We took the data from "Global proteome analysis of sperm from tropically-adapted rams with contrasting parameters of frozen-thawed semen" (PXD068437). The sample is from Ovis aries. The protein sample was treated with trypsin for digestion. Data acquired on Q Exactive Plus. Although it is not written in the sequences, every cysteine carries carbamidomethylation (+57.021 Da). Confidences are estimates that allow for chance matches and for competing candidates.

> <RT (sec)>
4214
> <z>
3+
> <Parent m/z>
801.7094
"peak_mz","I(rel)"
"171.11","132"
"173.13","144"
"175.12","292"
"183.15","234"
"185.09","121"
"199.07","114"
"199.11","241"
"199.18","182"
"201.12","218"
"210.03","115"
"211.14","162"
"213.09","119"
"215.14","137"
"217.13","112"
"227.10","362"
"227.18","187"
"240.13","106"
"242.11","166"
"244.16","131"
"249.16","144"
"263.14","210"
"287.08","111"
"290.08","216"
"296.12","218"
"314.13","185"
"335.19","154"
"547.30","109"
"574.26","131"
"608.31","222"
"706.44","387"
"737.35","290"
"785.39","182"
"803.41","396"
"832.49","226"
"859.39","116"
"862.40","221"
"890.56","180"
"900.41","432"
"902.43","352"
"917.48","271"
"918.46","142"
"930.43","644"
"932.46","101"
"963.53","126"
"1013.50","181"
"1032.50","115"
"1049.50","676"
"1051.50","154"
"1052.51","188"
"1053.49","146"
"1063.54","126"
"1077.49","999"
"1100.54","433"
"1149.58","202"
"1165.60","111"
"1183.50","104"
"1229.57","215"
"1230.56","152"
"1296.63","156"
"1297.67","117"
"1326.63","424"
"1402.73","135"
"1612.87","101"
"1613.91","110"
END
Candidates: {"SGDASRPTSAFPESLYECLSTK": "99%"}
Mods: only the fixed ones; Formula: C102H159N27O38S; Calculated mass: 2402.1060 Da; Precursor mass error: +0.2 ppm; Share of listed intensity explained: 41%; Backbone bonds with an ion: 11 of 21; Protein match: A-kinase anchor 110kDa C-terminal domain-containing protein (JEQ12_015055, A0A836ALW4); Organism: Ovis aries; Neutral mass: 2402.106 Da; Residues whose order the peaks leave open: S1-R6, P7-S9, C18-L19, S20-K22
Ion assignments: 296.12 -> int(PES-H2O); 314.13 -> int(PES); 335.19 -> y3; 574.26 -> b6; 608.31 -> y5; 737.35 -> y6; 859.39 -> b9; 900.41 -> y7; 902.43 -> a10; 930.43 -> b10; 1013.50 -> y8; 1049.50 -> a11; 1077.49 -> b11; 1100.54 -> y9; 1229.57 -> y10; 1326.63 -> y11